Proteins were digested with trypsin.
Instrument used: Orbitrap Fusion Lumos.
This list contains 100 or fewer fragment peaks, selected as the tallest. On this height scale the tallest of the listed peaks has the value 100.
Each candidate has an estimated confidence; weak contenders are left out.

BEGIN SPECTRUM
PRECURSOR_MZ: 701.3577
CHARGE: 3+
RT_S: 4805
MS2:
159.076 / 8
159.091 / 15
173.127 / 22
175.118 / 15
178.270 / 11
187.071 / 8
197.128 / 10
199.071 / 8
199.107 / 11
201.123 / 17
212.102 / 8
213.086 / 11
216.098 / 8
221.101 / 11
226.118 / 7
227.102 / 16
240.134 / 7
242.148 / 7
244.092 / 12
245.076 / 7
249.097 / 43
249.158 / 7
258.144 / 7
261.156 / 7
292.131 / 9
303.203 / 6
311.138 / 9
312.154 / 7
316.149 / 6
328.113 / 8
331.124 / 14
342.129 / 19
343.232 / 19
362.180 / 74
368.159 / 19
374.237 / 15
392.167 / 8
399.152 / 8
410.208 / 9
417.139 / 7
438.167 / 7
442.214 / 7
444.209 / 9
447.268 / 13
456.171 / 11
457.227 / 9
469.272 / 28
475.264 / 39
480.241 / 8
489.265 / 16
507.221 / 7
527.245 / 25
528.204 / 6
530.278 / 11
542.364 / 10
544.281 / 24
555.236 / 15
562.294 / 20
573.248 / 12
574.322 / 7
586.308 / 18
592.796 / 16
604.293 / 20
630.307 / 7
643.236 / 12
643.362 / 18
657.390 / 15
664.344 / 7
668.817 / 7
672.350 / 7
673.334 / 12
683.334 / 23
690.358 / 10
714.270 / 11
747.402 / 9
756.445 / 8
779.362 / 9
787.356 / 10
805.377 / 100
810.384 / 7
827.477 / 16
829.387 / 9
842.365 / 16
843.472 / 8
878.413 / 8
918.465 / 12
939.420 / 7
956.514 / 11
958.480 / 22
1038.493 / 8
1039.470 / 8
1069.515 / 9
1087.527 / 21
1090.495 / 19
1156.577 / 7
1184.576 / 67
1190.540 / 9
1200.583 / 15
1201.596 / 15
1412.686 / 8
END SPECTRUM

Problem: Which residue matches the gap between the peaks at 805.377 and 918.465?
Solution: They sit 113.088 apart, and that matches leucine or isoleucine (L/I) (residue mass 113.084).

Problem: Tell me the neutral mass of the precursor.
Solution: Evaluating 3 × (m/z − 1.00728) gives 2101.051 Da.

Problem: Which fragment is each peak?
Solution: y3 = 343.232 | y5 = 542.364 | y6 = 657.390 | y7 = 843.472 | y8 = 958.480 | y9 = 1087.527 | y9++ = 544.281 | y10 = 1184.576 | y10++ = 592.796 | y12 = 1412.686 | y17+++ = 664.344 | b2 = 249.097 | b3 = 362.180 | b4 = 475.264 | b5 = 562.294 | b6 = 690.358 | b7 = 805.377 | b8 = 918.465 | b11++ = 630.307 | y9-H2O = 1069.515 | b6-H2O = 672.350 | b6-NH3 = 673.334 | b7-H2O = 787.356 | a2 = 221.101 | a4 = 447.268 | int(DA-CO) = 159.076 | int(DA) = 187.071 | int(PV) = 197.128 | int(PE-CO) = 199.107 | int(SQ) = 216.098 | int(PE) = 227.102 | int(QD) = 244.092 | int(ED) = 245.076 | int(SQD) = 331.124 | int(PED) = 342.129 | int(DWD) = 417.139 | int(LSQD) = 444.209 | int(PEDW) = 528.204 | int(PEDWD) = 643.236 | int(PEDWDA) = 714.270 | imm W = 159.091

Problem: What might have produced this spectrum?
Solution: [Gln->pyro-Glu]-QHLLSQDLPEDWDAKPVK
Conf.: near certain, 99%
Alternatives: none in contention
Likely co-fragmented peptide: SLDEEAIIAHFR (2+), giving y1 = 175.118 | b2 = 201.123 | b3 = 316.149 | y4 = 530.278 | y5 = 643.362 | y6 = 756.445